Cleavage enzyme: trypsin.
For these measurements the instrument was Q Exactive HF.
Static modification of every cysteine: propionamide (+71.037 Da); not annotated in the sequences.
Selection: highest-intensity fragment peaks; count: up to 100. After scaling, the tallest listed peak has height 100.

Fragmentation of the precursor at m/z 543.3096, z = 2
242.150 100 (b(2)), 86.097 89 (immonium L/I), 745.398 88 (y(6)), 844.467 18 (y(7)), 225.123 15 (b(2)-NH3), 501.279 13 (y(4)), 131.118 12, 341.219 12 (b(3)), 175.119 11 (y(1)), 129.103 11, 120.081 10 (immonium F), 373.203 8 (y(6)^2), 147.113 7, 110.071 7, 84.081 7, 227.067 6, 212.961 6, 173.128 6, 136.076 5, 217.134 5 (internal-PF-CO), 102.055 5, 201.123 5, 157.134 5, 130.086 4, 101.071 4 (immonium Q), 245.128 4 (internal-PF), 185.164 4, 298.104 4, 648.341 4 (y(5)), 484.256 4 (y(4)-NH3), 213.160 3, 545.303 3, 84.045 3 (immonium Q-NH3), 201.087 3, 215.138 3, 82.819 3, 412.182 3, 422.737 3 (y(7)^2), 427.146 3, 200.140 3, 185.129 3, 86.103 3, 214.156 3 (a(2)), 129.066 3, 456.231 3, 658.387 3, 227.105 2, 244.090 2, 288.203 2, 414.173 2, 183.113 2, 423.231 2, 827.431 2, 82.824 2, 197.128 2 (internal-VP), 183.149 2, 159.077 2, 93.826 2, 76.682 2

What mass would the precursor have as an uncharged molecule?
From (m/z − 1.00728) × 2 we get 1084.605 Da.

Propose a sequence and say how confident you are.
IQVPFPTQR
Estimated confidence: confident